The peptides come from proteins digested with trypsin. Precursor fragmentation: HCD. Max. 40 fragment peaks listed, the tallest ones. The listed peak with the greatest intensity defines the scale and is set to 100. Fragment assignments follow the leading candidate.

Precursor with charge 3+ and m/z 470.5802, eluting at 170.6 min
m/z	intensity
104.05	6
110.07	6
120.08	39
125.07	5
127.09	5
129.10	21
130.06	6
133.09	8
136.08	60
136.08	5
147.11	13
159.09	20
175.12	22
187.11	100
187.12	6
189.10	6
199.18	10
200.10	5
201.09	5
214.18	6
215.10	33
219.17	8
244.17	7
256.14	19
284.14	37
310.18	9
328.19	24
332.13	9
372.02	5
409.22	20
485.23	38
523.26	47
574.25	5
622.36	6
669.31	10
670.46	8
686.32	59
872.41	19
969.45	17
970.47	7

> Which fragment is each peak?
175.12	y1 +R
409.22	y3 +AY
523.26	y4 +N
686.32	y5 +Y
872.41	y6 +W
969.45	y7 +P
485.23	y7 2+
215.10	b2 +DV
328.19	b3 +L
669.31	y5-NH3
310.18	b3-H2O
187.11	a2
256.14	int(PW-CO)
284.14	int(PW)
136.08	immonium Y
159.09	immonium W

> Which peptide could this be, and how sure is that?
DVLLPWYNAYR
Estimated confidence: very strong, 99%

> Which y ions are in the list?
y1, y3, y4, y5, y6 and y7.

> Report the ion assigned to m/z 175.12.
m/z 175.12: y1, the last residue (R), charge 1+.